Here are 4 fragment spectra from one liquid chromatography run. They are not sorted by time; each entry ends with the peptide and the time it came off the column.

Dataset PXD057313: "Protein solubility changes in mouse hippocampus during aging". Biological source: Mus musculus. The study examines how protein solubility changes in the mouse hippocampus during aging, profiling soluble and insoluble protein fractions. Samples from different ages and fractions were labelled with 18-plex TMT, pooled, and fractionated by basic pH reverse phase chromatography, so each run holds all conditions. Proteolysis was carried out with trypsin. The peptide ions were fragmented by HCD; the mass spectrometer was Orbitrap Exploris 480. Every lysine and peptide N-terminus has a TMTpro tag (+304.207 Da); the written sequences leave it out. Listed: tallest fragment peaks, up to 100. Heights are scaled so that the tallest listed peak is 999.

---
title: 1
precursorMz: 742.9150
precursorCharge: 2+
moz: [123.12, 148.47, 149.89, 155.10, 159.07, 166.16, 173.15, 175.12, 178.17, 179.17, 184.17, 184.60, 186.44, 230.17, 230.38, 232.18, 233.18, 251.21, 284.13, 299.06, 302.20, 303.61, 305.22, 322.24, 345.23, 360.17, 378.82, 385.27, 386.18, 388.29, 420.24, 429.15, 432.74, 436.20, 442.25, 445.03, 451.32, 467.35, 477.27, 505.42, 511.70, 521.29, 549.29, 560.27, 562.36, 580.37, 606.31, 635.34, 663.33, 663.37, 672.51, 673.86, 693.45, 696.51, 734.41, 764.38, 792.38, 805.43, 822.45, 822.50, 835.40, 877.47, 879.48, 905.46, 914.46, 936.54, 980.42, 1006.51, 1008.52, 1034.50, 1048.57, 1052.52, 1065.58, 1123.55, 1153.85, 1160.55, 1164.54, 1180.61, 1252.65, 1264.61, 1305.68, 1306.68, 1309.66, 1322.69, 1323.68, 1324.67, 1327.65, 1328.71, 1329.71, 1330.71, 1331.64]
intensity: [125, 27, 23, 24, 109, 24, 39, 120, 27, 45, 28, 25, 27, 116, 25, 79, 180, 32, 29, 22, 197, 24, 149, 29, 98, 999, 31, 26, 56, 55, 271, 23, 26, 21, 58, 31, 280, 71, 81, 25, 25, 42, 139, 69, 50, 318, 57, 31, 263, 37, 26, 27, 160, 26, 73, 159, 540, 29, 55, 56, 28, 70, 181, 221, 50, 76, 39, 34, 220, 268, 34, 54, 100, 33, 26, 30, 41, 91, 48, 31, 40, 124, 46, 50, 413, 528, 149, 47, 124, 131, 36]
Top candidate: DENEIEK 99%
Assigned peaks:
451.32 → y1
580.37 → y2
693.45 → y3
822.50 → y4
936.54 → y5
1065.58 → y6
420.24 → b1
549.29 → b2
663.33 → b3
792.38 → b4
905.46 → b5
1034.50 → b6
562.36 → y2-H2O
521.29 → a2
635.34 → a3
764.38 → a4
877.47 → a5
1006.51 → a6
734.41 → p-NH3^2+
305.22 → cleaved tag
tR = 58.3 min

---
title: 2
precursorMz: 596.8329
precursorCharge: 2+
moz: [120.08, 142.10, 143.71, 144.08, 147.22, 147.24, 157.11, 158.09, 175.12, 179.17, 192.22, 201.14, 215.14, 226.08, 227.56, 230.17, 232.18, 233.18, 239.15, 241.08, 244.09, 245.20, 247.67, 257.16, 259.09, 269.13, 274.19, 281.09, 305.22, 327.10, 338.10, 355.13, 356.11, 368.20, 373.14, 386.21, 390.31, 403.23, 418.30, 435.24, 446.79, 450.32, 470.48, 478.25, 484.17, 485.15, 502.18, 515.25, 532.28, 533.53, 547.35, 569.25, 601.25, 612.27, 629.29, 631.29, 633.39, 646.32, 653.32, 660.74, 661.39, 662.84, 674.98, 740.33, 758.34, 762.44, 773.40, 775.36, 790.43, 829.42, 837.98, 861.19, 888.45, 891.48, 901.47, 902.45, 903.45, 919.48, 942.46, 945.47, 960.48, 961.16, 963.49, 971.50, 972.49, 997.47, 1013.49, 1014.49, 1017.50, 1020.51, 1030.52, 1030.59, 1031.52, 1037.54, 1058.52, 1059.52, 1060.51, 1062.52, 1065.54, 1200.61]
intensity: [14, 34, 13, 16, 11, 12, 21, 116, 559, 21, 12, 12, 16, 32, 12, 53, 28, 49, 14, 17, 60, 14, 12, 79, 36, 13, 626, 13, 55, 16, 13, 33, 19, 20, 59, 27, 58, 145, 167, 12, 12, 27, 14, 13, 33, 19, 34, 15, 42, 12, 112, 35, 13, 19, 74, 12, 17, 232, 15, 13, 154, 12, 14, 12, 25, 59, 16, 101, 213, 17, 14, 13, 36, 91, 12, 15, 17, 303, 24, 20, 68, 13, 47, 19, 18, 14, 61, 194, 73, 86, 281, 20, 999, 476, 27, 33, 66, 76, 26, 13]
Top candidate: IENEEVR 99%
Assigned peaks:
175.12 → y1
274.19 → y2
403.23 → y3
532.28 → y4
646.32 → y5
775.36 → y6
418.30 → b1
547.35 → b2
661.39 → b3
790.43 → b4
919.48 → b5
157.11 → y1-H2O
158.09 → y1-NH3
257.16 → y2-NH3
386.21 → y3-NH3
515.25 → y4-NH3
629.29 → y5-NH3
758.34 → y6-NH3
773.40 → b4-NH3
901.47 → b5-H2O
902.45 → b5-NH3
390.31 → a1
633.39 → a3
762.44 → a4
891.48 → a5
226.08 → int EN-H2O
241.08 → int EE-H2O
244.09 → int EN
259.09 → int EE
355.13 → int ENE-H2O
373.14 → int ENE
502.18 → int ENEE
305.22 → cleaved tag
903.45 → b5-NH3 13C
tR = 38.3 min

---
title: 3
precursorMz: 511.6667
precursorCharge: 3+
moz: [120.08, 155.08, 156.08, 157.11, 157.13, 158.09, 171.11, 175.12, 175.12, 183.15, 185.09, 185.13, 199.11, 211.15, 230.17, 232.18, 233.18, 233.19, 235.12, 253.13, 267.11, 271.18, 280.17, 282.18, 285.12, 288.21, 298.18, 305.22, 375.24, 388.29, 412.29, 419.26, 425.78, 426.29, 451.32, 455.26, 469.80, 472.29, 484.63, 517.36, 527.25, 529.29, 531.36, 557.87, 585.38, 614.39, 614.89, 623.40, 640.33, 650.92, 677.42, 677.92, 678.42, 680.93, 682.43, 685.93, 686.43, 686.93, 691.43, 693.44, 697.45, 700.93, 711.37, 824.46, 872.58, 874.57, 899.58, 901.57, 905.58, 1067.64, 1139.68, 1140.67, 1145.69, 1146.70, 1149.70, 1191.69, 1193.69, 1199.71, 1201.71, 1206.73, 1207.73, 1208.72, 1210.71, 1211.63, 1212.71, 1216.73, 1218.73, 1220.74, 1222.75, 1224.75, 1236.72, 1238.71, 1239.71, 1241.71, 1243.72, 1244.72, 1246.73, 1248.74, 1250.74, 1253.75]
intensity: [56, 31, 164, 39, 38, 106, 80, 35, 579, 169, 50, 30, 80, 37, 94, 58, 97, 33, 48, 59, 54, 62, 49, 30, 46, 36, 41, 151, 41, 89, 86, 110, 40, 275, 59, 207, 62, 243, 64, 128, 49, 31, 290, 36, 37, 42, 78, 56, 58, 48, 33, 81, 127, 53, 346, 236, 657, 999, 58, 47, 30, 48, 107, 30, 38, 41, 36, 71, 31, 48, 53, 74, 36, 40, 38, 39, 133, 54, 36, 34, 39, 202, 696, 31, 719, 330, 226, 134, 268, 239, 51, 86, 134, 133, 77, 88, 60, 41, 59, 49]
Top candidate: NKPIPSLR 99%
Assigned peaks:
175.12 → y1
288.21 → y2
375.24 → y3
472.29 → y4
585.38 → y5
682.43 → y6
557.87 → y7^2+
419.26 → b1
426.29 → b2^2+
531.36 → b4^2+
623.40 → b6^2+
157.11 → y1-H2O
158.09 → y1-NH3
271.18 → y2-NH3
455.26 → y4-NH3
614.39 → b6-H2O^2+
280.17 → int IPS-H2O
298.18 → int IPS
305.22 → cleaved tag
tR = 75.7 min

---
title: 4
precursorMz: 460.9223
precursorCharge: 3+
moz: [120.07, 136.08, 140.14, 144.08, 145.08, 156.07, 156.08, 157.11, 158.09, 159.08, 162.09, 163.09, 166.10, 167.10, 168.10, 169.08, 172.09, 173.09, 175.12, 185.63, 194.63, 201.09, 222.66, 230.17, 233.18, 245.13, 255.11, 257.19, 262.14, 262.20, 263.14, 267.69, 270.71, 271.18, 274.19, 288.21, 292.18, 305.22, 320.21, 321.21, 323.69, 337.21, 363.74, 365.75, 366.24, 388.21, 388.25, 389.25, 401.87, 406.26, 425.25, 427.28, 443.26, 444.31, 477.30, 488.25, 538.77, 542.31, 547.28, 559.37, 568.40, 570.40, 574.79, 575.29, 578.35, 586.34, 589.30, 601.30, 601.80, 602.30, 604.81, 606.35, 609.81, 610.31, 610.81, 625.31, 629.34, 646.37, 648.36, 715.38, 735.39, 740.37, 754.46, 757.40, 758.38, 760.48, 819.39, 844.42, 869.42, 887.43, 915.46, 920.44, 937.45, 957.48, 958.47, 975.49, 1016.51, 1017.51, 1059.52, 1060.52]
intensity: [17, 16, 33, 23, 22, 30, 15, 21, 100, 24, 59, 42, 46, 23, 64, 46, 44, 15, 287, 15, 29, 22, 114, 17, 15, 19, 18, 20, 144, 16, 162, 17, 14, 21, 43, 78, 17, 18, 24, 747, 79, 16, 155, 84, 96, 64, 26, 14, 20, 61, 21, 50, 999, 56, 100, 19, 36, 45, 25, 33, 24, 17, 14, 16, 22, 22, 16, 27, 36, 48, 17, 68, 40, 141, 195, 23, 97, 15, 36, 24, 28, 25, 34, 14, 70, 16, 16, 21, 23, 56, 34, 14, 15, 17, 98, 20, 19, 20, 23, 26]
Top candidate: TAEESDRLR 99%
Assigned peaks:
175.12 → y1
288.21 → y2
444.31 → y3
222.66 → y3^2+
646.37 → y5
323.69 → y5^2+
388.21 → y6^2+
975.49 → y8
488.25 → y8^2+
406.26 → b1
477.30 → b2
606.35 → b3
735.39 → b4
937.45 → b6
547.28 → b7^2+
157.11 → y1-H2O
158.09 → y1-NH3
271.18 → y2-NH3
427.28 → y3-NH3
542.31 → y4-NH3
629.34 → y5-NH3
757.40 → y6-H2O
758.38 → y6-NH3
887.43 → y7-NH3
957.48 → y8-H2O
958.47 → y8-NH3
578.35 → a3
305.22 → cleaved tag
tR = 18.5 min